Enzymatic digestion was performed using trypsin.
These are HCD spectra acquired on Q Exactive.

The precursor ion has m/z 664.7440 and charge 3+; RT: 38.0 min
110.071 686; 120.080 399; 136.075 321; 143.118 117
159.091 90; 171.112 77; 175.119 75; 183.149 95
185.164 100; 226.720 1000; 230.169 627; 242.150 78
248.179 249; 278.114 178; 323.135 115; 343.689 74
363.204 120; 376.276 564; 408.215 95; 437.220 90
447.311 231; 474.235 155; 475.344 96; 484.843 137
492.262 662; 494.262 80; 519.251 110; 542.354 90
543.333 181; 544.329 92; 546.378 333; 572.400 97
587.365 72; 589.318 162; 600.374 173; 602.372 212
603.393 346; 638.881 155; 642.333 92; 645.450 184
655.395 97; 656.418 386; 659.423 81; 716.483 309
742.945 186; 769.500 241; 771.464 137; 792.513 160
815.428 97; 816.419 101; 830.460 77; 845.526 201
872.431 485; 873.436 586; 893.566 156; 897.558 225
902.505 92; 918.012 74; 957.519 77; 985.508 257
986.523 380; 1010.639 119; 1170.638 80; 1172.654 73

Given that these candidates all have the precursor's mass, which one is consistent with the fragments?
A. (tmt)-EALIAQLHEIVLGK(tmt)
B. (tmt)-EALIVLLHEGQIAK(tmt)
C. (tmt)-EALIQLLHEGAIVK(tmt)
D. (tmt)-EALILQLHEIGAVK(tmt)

It is D, (tmt)-EALILQLHEIGAVK(tmt). How many b and y ions does each candidate match? 5 for A, 4 for B, 9 for C and 12 for D.

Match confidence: secure
Interpreted peaks:
- immonium H, 110.071
- whole tag, 230.169
- internal IGA, 242.150
- y1, 376.276
- internal HEIG, 437.220
- y2, 475.344
- b3, 543.333
- b3 13C, 544.329
- y3, 546.378
- y4, 603.393
- b9++, 638.881
- b4, 656.418
- y5, 716.483
- b5, 769.500
- y6, 845.526
- b6, 897.558
- b7, 1010.639